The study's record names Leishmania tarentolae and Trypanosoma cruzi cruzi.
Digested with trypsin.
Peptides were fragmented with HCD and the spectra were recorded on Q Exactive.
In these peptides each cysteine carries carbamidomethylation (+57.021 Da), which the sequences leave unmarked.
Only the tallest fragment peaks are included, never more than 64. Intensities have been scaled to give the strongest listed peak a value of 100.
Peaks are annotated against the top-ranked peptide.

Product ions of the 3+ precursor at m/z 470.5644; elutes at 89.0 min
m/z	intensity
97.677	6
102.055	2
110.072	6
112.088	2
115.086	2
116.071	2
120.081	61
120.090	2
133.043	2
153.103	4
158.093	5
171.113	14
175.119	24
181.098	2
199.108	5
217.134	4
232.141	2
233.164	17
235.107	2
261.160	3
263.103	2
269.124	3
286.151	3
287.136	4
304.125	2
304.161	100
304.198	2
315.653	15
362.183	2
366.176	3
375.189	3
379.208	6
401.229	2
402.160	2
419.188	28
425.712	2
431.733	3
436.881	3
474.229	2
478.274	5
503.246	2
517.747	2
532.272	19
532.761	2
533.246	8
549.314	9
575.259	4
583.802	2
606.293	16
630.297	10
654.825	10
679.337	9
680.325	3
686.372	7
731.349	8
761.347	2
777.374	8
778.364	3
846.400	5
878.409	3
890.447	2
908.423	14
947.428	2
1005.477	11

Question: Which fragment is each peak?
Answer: 304.161 (y2); 120.081 (immonium F); 419.188 (y3); 175.119 (y1); 532.272 (y4); 233.164 (int. FL-CO); 606.293 (y9^2); 171.113 (a2); 908.423 (y7); 630.297 (int. PFRND); 654.825 (y10^2); 679.337 (y5); 731.349 (b6); 533.246 (int. FRND); 158.093 (y1-NH3); 199.108 (b2); 287.136 (y2-NH3); 878.409 (b7); 261.160 (int. FL); 436.881 (y10^3); 366.176 (b6^2); 286.151 (y2-H2O); 112.088 (immonium R-NH3); 532.761 (y8^2); 263.103 (int. DF); 401.229 (int. PFR); 102.055 (immonium E); 402.160 (y3-NH3); 235.107 (int. DF-CO); 181.098 (b2-H2O)

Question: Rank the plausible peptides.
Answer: TPFRNDFLDER 99%